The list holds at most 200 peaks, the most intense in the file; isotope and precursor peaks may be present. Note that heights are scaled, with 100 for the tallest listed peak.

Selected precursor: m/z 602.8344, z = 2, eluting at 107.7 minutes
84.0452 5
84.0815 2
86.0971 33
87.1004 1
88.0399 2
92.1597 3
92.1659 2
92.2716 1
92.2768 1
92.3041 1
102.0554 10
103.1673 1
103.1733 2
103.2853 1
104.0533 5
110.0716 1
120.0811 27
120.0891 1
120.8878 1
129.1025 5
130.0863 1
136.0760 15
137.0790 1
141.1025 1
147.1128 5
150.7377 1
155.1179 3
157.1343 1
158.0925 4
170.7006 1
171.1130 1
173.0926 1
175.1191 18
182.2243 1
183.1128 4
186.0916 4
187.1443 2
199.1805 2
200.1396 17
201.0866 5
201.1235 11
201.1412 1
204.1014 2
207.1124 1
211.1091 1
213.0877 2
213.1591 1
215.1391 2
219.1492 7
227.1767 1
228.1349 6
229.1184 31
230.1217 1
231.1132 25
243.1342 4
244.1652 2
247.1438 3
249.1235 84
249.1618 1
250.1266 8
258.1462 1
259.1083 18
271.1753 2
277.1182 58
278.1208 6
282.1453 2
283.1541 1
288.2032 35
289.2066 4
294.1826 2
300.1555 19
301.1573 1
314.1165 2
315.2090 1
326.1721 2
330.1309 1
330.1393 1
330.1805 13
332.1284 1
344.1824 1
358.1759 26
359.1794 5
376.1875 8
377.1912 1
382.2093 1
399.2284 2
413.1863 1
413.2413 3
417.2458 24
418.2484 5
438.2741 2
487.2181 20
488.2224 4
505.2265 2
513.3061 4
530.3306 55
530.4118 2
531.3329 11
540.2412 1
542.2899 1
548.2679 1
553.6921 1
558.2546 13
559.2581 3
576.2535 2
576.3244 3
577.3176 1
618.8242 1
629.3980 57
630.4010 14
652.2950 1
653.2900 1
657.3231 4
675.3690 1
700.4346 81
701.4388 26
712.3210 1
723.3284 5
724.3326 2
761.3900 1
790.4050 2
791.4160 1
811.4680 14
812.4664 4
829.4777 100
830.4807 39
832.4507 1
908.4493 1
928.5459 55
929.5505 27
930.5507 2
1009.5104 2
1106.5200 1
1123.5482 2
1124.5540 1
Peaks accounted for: 829.4777 is y7 | 249.1235 is a2 | 700.4346 is y6 | 277.1182 is b2 | 629.3980 is y5 | 530.3306 is y4 | 928.5459 is y8 | 830.4807 is y7 isotope | 288.2032 is y2 | 86.0971 is imm L/I | 229.1184 is internal VE | 929.5505 is y8 isotope | 120.0811 is imm F | 701.4388 is y6 isotope | 358.1759 is b3-H2O | 417.2458 is y3 | 487.2181 is b4-H2O | 300.1555 is internal VEA | 259.1083 is b2-H2O | 175.1191 is y1 | 630.4010 is y5 isotope | 811.4680 is y7-H2O | 558.2546 is b5-H2O | 531.3329 is y4 isotope | 201.1235 is internal VE-CO | 102.0554 is a1 | 376.1875 is b3 | 250.1266 is a2 isotope | 219.1492 is internal FV-CO | 278.1208 is b2 isotope | 359.1794 is b3-H2O isotope | 84.0452 is imm E-H2O | 201.0866 is internal EA | 418.2484 is y3 isotope | 657.3231 is b6-H2O | 513.3061 is y4-NH3 | 488.2224 is b4-H2O isotope | 289.2066 is y2 isotope | 243.1342 is internal LE | 812.4664 is y7-H2O isotope | 158.0925 is y1-NH3 | 559.2581 is b5-H2O isotope | 247.1438 is internal FV | 413.2413 is internal EAVL | 282.1453 is internal VEA-H2O | 271.1753 is y2-NH3 | 215.1391 is internal LE-CO | 930.5507 is y8 2nd isotope | 505.2265 is b4 | 377.1912 is b3 isotope | 301.1573 is internal VEA isotope | 87.1004 is imm L/I isotope | 213.1591 is internal VL | 173.0926 is internal EA-CO | 171.1130 is internal AV | 211.1091 is internal VE-H2O | 230.1217 is internal VE isotope
Interpretation: EFVEAVLELR
P(correct): 99%
Formula: C55H89N13O17; Monoisotopic mass: 1203.6499 Da; Precursor mass error: +3.6 ppm; Intensity explained: 83%; Backbone bonds with an ion: 8 of 9; Taxon: Mus musculus; Residues the ladder does not order: E1-F2

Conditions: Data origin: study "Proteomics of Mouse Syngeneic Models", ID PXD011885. Sample: Mus musculus. Experimental condition: strain: EMT6; tumor type: breast cancer; extract: membrane-enriched fraction. Digestion of the proteins employed trypsin. Instrument and fragmentation method: Q Exactive, HCD.